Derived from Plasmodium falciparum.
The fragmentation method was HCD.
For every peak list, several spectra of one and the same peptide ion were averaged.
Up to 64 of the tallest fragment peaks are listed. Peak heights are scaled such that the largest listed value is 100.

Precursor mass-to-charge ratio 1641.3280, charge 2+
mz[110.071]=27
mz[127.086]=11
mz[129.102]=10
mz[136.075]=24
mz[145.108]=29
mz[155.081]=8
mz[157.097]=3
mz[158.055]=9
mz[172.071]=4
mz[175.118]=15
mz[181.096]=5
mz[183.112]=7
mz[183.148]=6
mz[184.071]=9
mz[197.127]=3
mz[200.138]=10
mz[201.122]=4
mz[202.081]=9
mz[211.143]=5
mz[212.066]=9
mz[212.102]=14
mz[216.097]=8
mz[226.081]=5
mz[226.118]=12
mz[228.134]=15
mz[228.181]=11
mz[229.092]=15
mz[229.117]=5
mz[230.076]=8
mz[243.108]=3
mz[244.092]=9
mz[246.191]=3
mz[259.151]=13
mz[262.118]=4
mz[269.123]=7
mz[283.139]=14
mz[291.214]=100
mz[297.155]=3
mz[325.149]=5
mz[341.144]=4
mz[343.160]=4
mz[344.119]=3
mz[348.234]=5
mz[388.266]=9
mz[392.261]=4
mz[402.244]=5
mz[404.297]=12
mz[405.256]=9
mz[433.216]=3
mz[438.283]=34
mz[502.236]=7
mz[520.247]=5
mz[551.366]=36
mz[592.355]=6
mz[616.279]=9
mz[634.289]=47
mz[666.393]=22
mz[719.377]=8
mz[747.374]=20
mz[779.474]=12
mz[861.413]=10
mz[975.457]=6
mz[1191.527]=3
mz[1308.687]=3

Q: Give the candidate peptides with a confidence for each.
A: (+144.10)-NSSSNINNTDNNTNIILNDNSVIDLFK(+144.10) (high, 99%)

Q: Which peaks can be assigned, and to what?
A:
whole tag: 145.108
int. SN-H2O: 184.071
int. NI-CO: 200.138
int. ID-CO: 201.122
int. SN: 202.081
int. NT: 216.097
int. NI: 228.134
int. NN: 229.092
int. ID: 229.117
int. DN: 230.076
b1: 259.151
y1: 291.214
int. LND: 343.160
int. DNN: 344.119
b3: 433.216
y2: 438.283
b4-H2O: 502.236
b4: 520.247
y3: 551.366
b5-H2O: 616.279
b5: 634.289
y4: 666.393
a6: 719.377
b6: 747.374
y5: 779.474
b7: 861.413
b8: 975.457
b10: 1191.527
y10: 1308.687

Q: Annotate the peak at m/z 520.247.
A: m/z 520.247 is identified as b4, representing the first 4 residues (NSSS), charge 1+.